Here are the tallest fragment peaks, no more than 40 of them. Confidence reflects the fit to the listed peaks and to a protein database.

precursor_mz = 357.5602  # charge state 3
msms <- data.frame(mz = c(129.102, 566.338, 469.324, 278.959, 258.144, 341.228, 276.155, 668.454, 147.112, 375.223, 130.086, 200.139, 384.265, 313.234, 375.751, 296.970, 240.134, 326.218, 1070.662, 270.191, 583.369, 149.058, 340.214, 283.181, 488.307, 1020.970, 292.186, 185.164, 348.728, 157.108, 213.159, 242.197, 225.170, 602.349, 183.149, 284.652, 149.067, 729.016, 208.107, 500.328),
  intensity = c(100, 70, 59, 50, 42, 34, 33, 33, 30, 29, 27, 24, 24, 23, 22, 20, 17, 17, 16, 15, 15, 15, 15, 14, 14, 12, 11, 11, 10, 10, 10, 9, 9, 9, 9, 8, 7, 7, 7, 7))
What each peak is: y1 = 147.112; y2 = 276.155; y3 = 375.223; y4 = 488.307; y5 = 602.349; b2 = 270.191; b3 = 341.228; b4 = 469.324; b5 = 583.369; b5++ = 292.186; b6++ = 348.728; y1-H2O = 129.102; y1-NH3 = 130.086; y2-H2O = 258.144; b5-NH3 = 566.338; b5-H2O++ = 283.181; b6-NH3++ = 340.214; a2 = 242.197; a3 = 313.234; precursor = 1070.662; int LV-CO = 185.164; int AK = 200.139; int LV = 213.159
Potential peptides: {"RIAKNLVEK": "strong", "RLAKNLVEK": "very weak"}
Leucine and isoleucine cannot be told apart here.
Modifications: none
Monoisotopic mass: 1069.6608 Da
Mass error: -1.9 ppm
Bonds covered: 7 of 8

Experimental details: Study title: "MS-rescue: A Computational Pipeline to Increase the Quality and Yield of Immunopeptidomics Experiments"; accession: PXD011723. The sample is from Homo sapiens. Take into account that no protease digestion was applied to these peptides. Run on Orbitrap Fusion Lumos.